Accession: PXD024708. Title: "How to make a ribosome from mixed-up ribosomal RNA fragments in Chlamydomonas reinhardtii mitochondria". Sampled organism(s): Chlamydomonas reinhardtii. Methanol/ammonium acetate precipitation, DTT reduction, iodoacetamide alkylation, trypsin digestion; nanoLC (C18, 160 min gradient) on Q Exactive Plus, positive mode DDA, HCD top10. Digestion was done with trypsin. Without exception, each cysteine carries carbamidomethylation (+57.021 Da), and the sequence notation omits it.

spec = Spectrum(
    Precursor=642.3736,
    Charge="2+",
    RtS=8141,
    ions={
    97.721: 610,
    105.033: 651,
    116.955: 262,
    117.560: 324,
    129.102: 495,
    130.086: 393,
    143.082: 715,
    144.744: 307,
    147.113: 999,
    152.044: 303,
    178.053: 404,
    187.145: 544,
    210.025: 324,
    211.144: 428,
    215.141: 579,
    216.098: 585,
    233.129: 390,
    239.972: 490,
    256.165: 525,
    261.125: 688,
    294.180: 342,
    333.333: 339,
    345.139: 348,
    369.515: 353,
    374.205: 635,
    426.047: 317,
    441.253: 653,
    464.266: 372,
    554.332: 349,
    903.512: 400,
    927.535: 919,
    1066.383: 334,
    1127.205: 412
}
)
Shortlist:
1. AALTPYILFFK (prob. 99%)
Formula: C66H98N12O14
Calculated mass: 1282.7325 Da
Precursor error: +0.1 ppm
Intensity explained: 41%
Bond coverage: 7 of 10
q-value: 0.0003
From protein: HMG box domain-containing protein (CHLRE_17g702650v5, A0A2K3CP12)
Organism: Chlamydomonas reinhardtii
Measured neutral mass: 1282.733 Da
Ion assignments: 129.102 (y1-H2O), 130.086 (y1-NH3), 143.082 (b2), 147.113 (y1), 256.165 (b3), 294.180 (y2), 374.205 (int. PYI), 441.253 (y3), 464.266 (y7++), 554.332 (y4), 927.535 (y7)